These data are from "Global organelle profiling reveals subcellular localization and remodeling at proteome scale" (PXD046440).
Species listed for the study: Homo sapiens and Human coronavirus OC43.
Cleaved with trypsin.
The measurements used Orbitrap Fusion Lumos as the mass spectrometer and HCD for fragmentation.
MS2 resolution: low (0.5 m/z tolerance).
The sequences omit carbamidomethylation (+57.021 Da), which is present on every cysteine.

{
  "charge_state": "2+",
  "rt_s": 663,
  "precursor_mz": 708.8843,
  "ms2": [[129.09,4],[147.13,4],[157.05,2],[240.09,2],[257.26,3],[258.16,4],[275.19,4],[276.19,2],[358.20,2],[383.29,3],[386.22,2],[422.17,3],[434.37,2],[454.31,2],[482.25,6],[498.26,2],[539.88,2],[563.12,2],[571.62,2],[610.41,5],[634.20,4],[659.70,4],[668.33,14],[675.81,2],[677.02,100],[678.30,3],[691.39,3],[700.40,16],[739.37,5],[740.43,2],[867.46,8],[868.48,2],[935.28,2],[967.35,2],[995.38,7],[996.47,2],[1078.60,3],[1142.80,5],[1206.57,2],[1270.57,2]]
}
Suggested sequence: RLLVQEQQM[+15.9949]QK, 0.99
Mods: oxidation on M9
Formula: C59H105N19O19S
Precursor mass error: -1.0 ppm
Precursor neutral mass: 1415.754 Da
Order not fixed by the main ion series: R1-L3
Explained peaks:
mz,ion
147.13,y(1)
257.26,y(2)-H2O
258.16,y(2)-NH3
275.19,y(2)
383.29,b(3)
422.17,y(3)
434.37,b(7)++
482.25,b(4)
498.26,b(8)++
610.41,b(5)
678.30,y(5)
739.37,b(6)
740.43,b(6) iso1
867.46,b(7)
868.48,b(7) iso1